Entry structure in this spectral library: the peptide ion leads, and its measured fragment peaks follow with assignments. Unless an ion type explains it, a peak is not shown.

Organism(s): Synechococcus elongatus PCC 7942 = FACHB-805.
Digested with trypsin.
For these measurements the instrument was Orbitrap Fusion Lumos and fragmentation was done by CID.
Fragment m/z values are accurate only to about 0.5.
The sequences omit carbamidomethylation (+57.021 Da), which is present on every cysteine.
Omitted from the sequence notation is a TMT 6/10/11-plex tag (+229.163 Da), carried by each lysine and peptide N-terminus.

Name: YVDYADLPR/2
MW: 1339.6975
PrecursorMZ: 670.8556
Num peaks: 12
385.26 78 y3
386.26 14 y3 M+1
393.22 10 b1
607.34 67 b3
608.35 19 b3 M+1
661.69 37 prec-H2O++
734.37 58 y6
735.38 18 y6 M+1
849.39 9 y7
956.44 100 b6
957.43 39 b6 M+1
1069.50 13 b7
Match confidence: 99%

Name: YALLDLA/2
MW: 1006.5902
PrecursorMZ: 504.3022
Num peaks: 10
318.21 4 y3
413.28 10 y4-H2O
431.22 7 y4
495.24 33 prec-H2O++
577.42 19 b3
578.42 4 b3 M+1
690.44 18 b4
691.45 7 b4 M+1
805.49 100 b5
806.48 28 b5 M+1
Match confidence: 98%

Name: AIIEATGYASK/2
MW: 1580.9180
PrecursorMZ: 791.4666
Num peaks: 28
301.29 41 b1
376.40 19 y1
386.31 20 a2
414.38 72 b2
463.38 46 y2
527.46 58 b3
534.51 41 y3
656.42 100 b4
657.50 27 b4 M+1
697.52 35 y4
727.42 74 b5
728.59 31 b5 M+1
754.52 73 y5
755.58 31 y5 M+1
782.68 51 prec-H2O++
828.58 45 b6
855.51 54 y6
856.56 29 y6 M+1
926.62 83 y7
927.74 36 y7 M+1
1048.77 26 b8
1055.63 79 y8
1056.63 29 y8 M+1
1119.74 26 b9
1168.79 66 y9
1169.78 29 y9 M+1
1281.81 23 y10
1282.75 21 y10 M+1
Match confidence: 99%

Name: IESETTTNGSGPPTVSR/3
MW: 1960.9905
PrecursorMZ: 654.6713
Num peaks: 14
262.11 19 y2
328.65 23 y6++
544.33 17 b8-H2O++
581.95 66 b9++
625.56 71 b10++
645.06 100 b11-H2O++
688.32 17 b4
713.44 80 y7
714.46 24 y7 M+1
789.45 17 b5
800.44 25 y8
842.19 37 b15-H2O++
857.46 31 y9
890.52 23 b6
Match confidence: 99%